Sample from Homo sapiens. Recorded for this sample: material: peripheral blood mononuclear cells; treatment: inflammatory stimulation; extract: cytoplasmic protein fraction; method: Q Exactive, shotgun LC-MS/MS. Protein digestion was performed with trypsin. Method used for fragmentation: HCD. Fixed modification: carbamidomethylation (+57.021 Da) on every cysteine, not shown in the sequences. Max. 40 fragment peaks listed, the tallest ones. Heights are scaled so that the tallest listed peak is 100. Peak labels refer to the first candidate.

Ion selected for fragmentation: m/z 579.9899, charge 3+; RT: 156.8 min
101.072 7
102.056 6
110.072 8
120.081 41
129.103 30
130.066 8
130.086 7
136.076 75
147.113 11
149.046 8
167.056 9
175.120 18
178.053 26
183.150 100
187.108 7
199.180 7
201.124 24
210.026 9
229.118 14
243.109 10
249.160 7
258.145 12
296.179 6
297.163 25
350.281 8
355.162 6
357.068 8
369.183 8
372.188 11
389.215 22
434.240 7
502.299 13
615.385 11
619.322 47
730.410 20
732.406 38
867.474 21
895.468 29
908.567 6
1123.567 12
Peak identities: 147.113 [y1 +K], 389.215 [y3 +NQ], 502.299 [y4 +I], 615.385 [y5 +L], 730.410 [y6 +D], 619.322 [b5], 732.406 [b6 +L], 895.468 [b7 +Y], 129.103 [y1-H2O], 130.086 [y1-NH3], 258.145 [y2-NH3], 372.188 [y3-NH3], 867.474 [a7], 201.124 [int DL-CO], 229.118 [int DL], 243.109 [int NQ], 101.072 [immonium Q], 120.081 [immonium F], 136.076 [immonium Y]
Best hit: FLRSDLYLDLINQK, 99%
Mods: none; Formula: C80H128N20O23; Theoretical neutral mass: 1736.9461 Da; Error: +1.0 ppm; Share of listed intensity explained: 60%; Protein match: Regulator of G-protein signaling 3 (RGS3, P49796); Measured neutral mass: 1736.948 Da; Order not shown by the fragments: F1-D5, N12-Q13